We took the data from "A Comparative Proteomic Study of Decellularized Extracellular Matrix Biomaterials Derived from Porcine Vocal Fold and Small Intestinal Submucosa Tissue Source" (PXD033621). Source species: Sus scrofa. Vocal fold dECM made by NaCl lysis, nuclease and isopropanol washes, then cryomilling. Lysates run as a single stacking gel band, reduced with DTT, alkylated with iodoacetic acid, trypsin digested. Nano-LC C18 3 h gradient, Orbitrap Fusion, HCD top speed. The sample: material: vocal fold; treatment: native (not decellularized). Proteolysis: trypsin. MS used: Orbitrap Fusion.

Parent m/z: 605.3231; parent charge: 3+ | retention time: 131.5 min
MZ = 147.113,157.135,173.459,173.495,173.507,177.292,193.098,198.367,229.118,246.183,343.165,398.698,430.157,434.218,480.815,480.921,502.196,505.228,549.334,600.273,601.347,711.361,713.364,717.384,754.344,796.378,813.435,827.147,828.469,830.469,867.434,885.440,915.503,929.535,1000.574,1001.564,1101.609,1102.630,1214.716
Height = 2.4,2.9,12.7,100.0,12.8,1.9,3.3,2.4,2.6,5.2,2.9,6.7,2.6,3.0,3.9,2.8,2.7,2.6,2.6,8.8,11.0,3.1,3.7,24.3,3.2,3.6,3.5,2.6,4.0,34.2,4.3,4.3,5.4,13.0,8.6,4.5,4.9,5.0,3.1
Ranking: {"GDQEAVITAVLDNLEVK": "very strong, 99%"}
Monoisotopic mass: 1812.9469 Da; Matched intensity: 39%; Precursor neutral mass: 1812.947 Da; Residues the ladder does not order: G1-E4, A5-V6, D12-E15
Fragment assignments:
147.113 y(1) +K
246.183 y(2) +V
717.384 y(6)
830.469 y(7) +L
929.535 y(8) +V
1000.574 y(9) +A
1101.609 y(10) +T
1214.716 y(11) +I
430.157 b(4)
600.273 b(6) +AV
713.364 b(7) +I
885.440 b(9) +TA
813.435 y(7)-NH3
796.378 b(8)-H2O
867.434 b(9)-H2O
343.165 internal-LDN